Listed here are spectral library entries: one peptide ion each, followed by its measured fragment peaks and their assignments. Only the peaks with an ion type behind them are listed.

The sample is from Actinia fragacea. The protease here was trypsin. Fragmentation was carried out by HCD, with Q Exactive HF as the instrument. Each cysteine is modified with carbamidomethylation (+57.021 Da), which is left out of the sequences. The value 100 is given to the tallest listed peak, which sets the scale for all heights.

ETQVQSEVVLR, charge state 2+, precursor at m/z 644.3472
830.4691 (100) [y7]
702.4107 (83) [y6]
929.5367 (70) [y8]
341.1440 (56) [b3-H2O]
101.0709 (40) [imm Q]
175.1183 (34) [y1]
813.4452 (24) [y7-NH3]
615.3795 (22) [y5]
486.3373 (20) [y4]
359.1539 (19) [b3]
288.2017 (16) [y2]
520.2967 (16) [y9-H2O²⁺]
200.1382 (15) [int. QV-CO]
1057.5930 (15) [y9]
387.2699 (14) [y3]
213.0863 (14) [b2-H2O]
812.4617 (13) [y7-H2O]
102.0549 (12) [a1]
230.1132 (9) [int. TQ]
228.1340 (9) [int. QV]
440.2132 (8) [b4-H2O]
203.1025 (7) [a2]
406.7336 (7) [y7-H2O²⁺]
212.1028 (6) [int. TQ-H2O]
231.0968 (6) [b2]
216.0978 (5) [int. QS]
458.2247 (5) [b4]
Confidence in the match: 0.99

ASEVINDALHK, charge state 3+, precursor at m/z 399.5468
697.3578 (100) [y6]
284.1704 (71) [y2]
810.4453 (69) [y7]
131.0810 (65) [a2]
147.1121 (62) [y1]
129.1017 (54) [y1-H2O]
159.0757 (51) [b2]
583.3156 (46) [y5]
110.0712 (45) [imm H]
102.0549 (36) [imm E]
316.1490 (30) [int. SEV]
270.1070 (30) [b3-H2O]
130.0859 (30) [y1-NH3]
266.1603 (27) [y2-H2O]
405.7253 (27) [y7²⁺]
468.2908 (26) [y4]
397.2528 (19) [y3]
909.5102 (19) [y8]
301.1133 (18) [int. NDA]
288.1173 (16) [b3]
343.1598 (14) [int. IND]
414.1982 (13) [int. INDA]
387.1852 (11) [b4]
Confidence in the match: 0.99

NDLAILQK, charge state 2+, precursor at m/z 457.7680
572.3735 (100) [y5]
230.0761 (95) [b2]
388.2535 (72) [y3]
129.1018 (72) [y1-H2O]
147.1122 (55) [y1]
501.3368 (49) [y4]
685.4576 (47) [y6]
202.0813 (47) [a2]
258.1438 (44) [y2-NH3]
275.1702 (43) [y2]
343.1596 (43) [b3]
130.0859 (31) [y1-NH3]
185.1276 (30) [int. LA]
242.1488 (30) [int. LQ]
257.1596 (29) [y2-H2O]
298.2112 (27) [int. LAI]
201.1225 (23) [int. DL-CO]
157.1330 (18) [int. LA-CO]
101.0708 (17) [imm Q]
414.1968 (13) [b4]
326.1328 (13) [b3-NH3]
213.0498 (13) [b2-NH3]
300.1542 (12) [int. DLA]
229.1177 (11) [int. DL]
325.1483 (10) [b3-H2O]
212.0656 (8) [b2-H2O]
413.2369 (8) [int. DLAI]
426.2690 (8) [int. AILQ]
315.1649 (7) [a3]
Confidence in the match: 0.99

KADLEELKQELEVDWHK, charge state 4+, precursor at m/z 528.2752
129.1018 (100) [y1-H2O]
110.0711 (98) [imm H]
102.0549 (95) [imm E]
585.2734 (67) [y4]
592.8084 (52) [b10²⁺]
684.3467 (49) [y5]
470.2480 (44) [y3]
813.3859 (41) [y6]
284.1705 (39) [y2]
799.4158 (34) [b7]
147.1120 (32) [y1]
795.3735 (29) [y6-H2O]
342.6758 (24) [y5²⁺]
266.1599 (24) [y2-H2O]
101.0710 (24) [imm Q]
686.3342 (22) [b6]
439.1702 (20) [int. DWH]
130.0858 (18) [y1-NH3]
159.0912 (18) [imm W]
200.1379 (16) [b2]
428.2490 (14) [b4]
398.1908 (14) [y6-H2O²⁺]
584.2962 (14) [b10-NH3²⁺]
557.2894 (13) [b5]
519.7717 (13) [b9-NH3²⁺]
315.1658 (13) [b3]
183.1121 (13) [b2-NH3]
Confidence in the match: 0.99

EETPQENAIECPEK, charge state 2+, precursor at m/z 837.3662
657.8002 (100) [y11²⁺]
1314.6002 (57) [y11]
373.2057 (51) [y3]
1089.4789 (46) [y9]
662.2757 (36) [y5]
960.4368 (34) [y8]
533.2349 (30) [y4]
259.0915 (28) [b2]
775.3596 (27) [y6]
649.2849 (24) [y11-NH3²⁺]
708.3220 (23) [y12²⁺]
355.1595 (22) [int. PQE]
1071.4692 (15) [y9-H2O]
241.0808 (14) [b2-H2O]
147.1125 (14) [y1]
540.2391 (14) [int. PQENA]
1200.5023 (13) [y10-NH3]
342.1282 (12) [b3-H2O]
846.3926 (12) [y7]
231.0963 (12) [a2]
1217.5331 (12) [y10]
133.0427 (9) [imm C(cam)]
130.0857 (9) [y1-NH3]
Confidence in the match: 0.99